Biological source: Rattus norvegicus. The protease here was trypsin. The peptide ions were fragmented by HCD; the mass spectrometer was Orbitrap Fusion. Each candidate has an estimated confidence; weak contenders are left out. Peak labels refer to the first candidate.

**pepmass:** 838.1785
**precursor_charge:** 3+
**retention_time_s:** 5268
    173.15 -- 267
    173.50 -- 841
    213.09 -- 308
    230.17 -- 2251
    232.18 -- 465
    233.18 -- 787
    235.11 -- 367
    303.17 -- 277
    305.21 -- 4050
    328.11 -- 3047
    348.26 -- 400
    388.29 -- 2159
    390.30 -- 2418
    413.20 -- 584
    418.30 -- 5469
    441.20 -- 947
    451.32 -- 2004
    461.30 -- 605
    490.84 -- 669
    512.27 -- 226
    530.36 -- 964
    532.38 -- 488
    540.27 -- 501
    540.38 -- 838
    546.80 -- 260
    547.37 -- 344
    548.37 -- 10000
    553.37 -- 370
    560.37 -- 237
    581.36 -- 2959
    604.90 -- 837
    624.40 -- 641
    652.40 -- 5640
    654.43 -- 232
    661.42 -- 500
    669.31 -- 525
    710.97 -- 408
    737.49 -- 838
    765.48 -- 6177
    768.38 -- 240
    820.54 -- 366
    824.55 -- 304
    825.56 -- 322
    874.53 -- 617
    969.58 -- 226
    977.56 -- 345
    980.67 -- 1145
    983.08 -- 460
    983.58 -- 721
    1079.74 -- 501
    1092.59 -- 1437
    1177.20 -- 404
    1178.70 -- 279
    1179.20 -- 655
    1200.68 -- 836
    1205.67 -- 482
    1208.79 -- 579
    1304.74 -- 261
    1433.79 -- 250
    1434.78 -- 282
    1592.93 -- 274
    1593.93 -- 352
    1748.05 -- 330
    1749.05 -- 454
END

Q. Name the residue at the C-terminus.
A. It is lysine (K).

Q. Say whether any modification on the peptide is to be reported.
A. Yes, a TMTpro tag on the N-terminus, a TMTpro tag on K12 and a TMTpro tag on K14.

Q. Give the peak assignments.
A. y2 = 548.37; b4 = 765.48; b3 = 652.40; b1 = 418.30; whole tag = 305.21; PDD internal = 328.11; b2 = 581.36; a1 = 390.30; y1 = 451.32; b7 = 1092.59; y3 = 980.67; y2-H2O = 530.36; LPDD internal = 441.20; y4^2 = 540.38; a4 = 737.49; y5^2 = 604.90; b12^2 isotope = 983.58; y3^2 = 490.84; a3 = 624.40; y10^2 = 874.53; y5 = 1208.79; PDDLVE internal = 669.31; PDDLV internal = 540.27; y4 = 1079.74; EVK(tmtpro) internal = 661.42; VK(tmtpro) internal = 532.38; b8 = 1205.67; b12^2 = 983.08; y10 isotope = 1749.05; y7^2 = 710.97; a2 = 553.37; YA internal = 235.11; b6 = 977.56; y10 = 1748.05; PD internal = 213.09; b10 isotope = 1434.78; b9 = 1304.74; b10 = 1433.79; y6^2 = 654.43

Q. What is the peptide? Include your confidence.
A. (tmtpro)-IYALPDDLVEVK(tmtpro)PK(tmtpro) (99%)

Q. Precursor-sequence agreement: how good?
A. With a calculated m/z of 838.1784, the error comes to +0.1 ppm.

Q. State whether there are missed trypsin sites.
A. Missed cleavages: none.

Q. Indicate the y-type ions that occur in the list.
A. y1, y2, y3, y4, y5, y6, y7 and y10.